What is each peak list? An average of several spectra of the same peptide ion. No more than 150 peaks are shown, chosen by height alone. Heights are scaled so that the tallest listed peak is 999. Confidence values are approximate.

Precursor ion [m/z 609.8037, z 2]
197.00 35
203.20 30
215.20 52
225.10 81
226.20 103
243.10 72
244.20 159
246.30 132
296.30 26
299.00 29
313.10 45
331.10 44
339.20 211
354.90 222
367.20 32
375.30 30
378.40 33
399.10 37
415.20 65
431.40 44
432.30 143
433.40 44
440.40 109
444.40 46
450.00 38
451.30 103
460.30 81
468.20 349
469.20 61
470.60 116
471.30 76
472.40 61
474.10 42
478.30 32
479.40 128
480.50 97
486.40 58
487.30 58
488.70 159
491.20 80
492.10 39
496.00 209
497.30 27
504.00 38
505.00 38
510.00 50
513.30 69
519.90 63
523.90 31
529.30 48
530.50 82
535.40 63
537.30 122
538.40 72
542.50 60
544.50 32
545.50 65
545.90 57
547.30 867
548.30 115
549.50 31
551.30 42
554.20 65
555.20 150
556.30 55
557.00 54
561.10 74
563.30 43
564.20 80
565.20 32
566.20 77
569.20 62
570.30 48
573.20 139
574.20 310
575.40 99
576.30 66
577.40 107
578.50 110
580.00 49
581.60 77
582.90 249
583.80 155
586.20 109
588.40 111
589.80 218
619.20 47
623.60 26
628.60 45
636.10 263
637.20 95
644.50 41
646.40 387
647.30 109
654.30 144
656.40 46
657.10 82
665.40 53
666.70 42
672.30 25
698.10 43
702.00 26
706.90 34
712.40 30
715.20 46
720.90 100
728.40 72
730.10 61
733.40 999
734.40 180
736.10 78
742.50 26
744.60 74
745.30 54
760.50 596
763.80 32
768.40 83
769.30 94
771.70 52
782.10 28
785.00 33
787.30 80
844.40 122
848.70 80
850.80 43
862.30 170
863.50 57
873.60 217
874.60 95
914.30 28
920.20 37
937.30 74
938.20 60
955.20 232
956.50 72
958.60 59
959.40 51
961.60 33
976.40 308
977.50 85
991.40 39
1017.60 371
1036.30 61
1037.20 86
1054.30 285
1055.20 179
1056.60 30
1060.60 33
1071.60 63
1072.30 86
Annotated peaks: 215.20: a2+, 225.10: b2-H2O+, 243.10: b2+, 246.30: y2+, 339.20: b3-H2O+, 415.20: y3-NH3+, 432.30: y3+, 433.40: y3+ isotope, 468.20: b4-H2O+, 529.30: y4-H2O+, 547.30: y4+, 548.30: y4+ isotope, 555.20: b5-H2O+, 573.20: b5+, 646.40: y5+, 647.30: y5+ isotope, 654.30: b6-H2O+, 672.30: b6+, 733.40: y6+, 734.40: y6+ isotope, 769.30: b7-H2O+, 787.30: b7+, 844.40: y7-H2O+, 862.30: y7+, 976.40: y8+, 977.50: y8+ isotope, 1071.60: y9-H2O+
Putative IDs:
* ELNESVDWVK (near certain, 99%)
PTMs: none
Matched intensity: 34%
Taxon: Schizosaccharomyces pombe

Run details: Taxonomy: Schizosaccharomyces pombe. Acquired with CID fragmentation. Fragments were measured at unit resolution, so match them within 0.5 m/z.